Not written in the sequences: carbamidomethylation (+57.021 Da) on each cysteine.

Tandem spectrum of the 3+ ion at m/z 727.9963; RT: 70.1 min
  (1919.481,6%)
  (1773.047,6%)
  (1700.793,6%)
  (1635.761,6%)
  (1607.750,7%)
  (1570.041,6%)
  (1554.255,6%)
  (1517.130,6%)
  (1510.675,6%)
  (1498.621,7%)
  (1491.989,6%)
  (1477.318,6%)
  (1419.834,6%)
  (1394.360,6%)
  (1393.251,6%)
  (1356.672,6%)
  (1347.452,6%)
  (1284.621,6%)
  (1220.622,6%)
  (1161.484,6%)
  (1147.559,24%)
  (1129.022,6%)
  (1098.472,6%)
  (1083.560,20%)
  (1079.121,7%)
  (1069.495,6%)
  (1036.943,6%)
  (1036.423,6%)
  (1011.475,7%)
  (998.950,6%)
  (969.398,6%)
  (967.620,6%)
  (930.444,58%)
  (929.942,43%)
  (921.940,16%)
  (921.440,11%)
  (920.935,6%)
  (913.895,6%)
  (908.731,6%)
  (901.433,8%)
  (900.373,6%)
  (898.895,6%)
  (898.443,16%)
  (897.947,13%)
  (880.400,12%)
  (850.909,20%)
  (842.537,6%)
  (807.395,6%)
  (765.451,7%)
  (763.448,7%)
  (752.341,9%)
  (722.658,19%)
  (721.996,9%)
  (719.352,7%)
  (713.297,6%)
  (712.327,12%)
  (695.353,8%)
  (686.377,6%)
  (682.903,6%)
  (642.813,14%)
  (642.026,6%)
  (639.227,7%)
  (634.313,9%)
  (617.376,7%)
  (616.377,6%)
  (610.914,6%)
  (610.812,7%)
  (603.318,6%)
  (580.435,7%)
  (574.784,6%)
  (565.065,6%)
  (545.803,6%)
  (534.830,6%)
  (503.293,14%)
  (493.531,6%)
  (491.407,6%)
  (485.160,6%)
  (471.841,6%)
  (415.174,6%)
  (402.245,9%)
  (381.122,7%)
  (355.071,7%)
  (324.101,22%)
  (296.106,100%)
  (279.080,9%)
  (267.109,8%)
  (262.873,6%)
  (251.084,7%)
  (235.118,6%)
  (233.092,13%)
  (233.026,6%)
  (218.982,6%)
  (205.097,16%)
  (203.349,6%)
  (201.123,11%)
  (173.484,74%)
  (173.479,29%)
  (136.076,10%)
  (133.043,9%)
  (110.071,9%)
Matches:
* CYGTSSLEHPAVQM(+15.99)VAMER	55%
* CYGTSSLEHPAVQMVAM(+15.99)ER	40%
The site of the modification is ambiguous.
Measured neutral mass: 2180.967 Da
Annotated peaks for the leading candidate:
- 110.07: immonium H
- 133.04: a1
- 136.08: immonium Y
- 296.11: a2
- 324.10: b2
- 381.12: b3
- 610.81: y11-CH4SO++
- 642.81: y11++
- 722.00: parent-H2O+++
- 752.34: y6
- 807.40: y14++
- 850.91: y15++
- 880.40: y7
- 897.95: y17-CH4SO++
- 898.44: y17-CH4SO++ M+1
- 901.43: y16++
- 920.94: y17-H2O++
- 921.44: y17-H2O++ M+1
- 921.94: y17-H2O++ M+2
- 929.94: y17++
- 930.44: y17++ M+1
- 1011.48: y18++
- 1083.56: y10-CH4SO
- 1147.56: y10
- 1220.62: y11-CH4SO
- 1284.62: y11
Likely also present: GEGM(+15.99)GNQFLTNIR (2+, m/z 726.85): y3 402.25, y4 503.29, y5 616.38, y6 763.45

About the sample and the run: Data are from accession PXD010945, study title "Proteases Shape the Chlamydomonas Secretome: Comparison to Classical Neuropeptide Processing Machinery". The sample derives from Chlamydomonas reinhardtii. Conditions of this sample: material: soluble secretome of mating gametes; extract: SDS-PAGE gel slice, tryptic digest. Digestion of the proteins employed trypsin. Spectra from Orbitrap Fusion, fragmentation method HCD.